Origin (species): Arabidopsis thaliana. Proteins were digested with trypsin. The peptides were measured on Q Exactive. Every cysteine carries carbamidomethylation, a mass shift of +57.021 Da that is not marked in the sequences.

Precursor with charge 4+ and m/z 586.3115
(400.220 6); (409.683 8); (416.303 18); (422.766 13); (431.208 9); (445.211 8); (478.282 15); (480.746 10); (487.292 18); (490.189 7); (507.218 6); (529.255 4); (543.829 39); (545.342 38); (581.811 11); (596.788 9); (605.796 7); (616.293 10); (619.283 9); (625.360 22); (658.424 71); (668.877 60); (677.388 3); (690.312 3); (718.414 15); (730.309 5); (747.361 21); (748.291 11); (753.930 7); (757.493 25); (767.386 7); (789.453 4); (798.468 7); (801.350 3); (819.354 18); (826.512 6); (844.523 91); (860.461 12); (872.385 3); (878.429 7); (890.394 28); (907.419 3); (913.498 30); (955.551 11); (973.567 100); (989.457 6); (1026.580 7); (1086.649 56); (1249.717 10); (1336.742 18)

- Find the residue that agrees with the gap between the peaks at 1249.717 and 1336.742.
  The interval measures 87.025 and matches serine (S), residue mass 87.032.

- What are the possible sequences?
    QYSEKEAAVSYLESVIEKLR: very strong

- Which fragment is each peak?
  - y3, 416.303
- y4, 545.342
- y5, 658.424
- y6, 757.493
- y7, 844.523
- y7²⁺, 422.766
- y8, 973.567
- y8²⁺, 487.292
- y9, 1086.649
- y9²⁺, 543.829
- y10, 1249.717
- y10²⁺, 625.360
- y11, 1336.742
- y11²⁺, 668.877
- y12²⁺, 718.414
- y13²⁺, 753.930
- y14²⁺, 789.453
- b8, 907.419
- y7-H2O, 826.512
- y8-H2O, 955.551
- y8-H2O²⁺, 478.282
- b4-H2O, 490.189
- b7-NH3, 819.354
- b7-H2O²⁺, 409.683
- b8-NH3, 890.394
- b8-H2O²⁺, 445.211
- b9-NH3, 989.457
- precursor-H2O⁴⁺, 581.811
- internal KEAA, 400.220

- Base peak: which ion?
  The ion at m/z 973.567 is y8, corresponding to the last 8 residues (ESVIEKLR), charge 1+.

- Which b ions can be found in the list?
  b8.

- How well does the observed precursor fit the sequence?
  Referenced to the computed m/z of 586.3114, the error is +0.2 ppm.